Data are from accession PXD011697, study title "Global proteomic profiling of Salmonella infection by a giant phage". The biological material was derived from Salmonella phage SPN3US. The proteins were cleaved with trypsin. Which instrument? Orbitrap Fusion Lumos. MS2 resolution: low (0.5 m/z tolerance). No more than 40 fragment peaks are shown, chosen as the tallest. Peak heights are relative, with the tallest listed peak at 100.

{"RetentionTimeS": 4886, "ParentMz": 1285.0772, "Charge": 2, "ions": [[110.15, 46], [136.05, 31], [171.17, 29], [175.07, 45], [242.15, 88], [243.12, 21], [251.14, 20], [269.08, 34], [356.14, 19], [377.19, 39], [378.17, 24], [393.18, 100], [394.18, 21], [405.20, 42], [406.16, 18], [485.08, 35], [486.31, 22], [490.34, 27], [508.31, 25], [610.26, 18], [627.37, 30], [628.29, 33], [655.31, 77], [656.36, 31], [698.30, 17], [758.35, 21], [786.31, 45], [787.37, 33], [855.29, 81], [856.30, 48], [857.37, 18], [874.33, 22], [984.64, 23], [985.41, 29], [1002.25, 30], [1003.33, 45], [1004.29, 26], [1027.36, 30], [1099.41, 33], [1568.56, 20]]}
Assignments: 175.07: y1 +R, 393.18: y3 +AF, 508.31: y4 +D, 855.29: y7 +PYS, 171.17: b2 +GI, 242.15: b3 +A, 405.20: b4 +Y, 655.31: b6 +LH, 786.31: b7 +M, 1002.25: b9 +SE, 1099.41: b10 +P, 985.41: b9-NH3, 377.19: a4, 490.34: a5, 627.37: a6, 758.35: y6 or a7, 110.15: Imm-H, 136.05: Imm-Y, 394.18: y3+i, 656.36: b6+i, 856.30: y7+i
Hits:
#1 GIAYLHMSEPDWAGGEPYSDAFR	almost certain, 99%
Modifications: none; Elemental formula: C116H161N29O36S; Calculated mass: 2568.1380 Da; Error: +0.7 ppm; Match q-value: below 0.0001; Observed mass: 2568.140 Da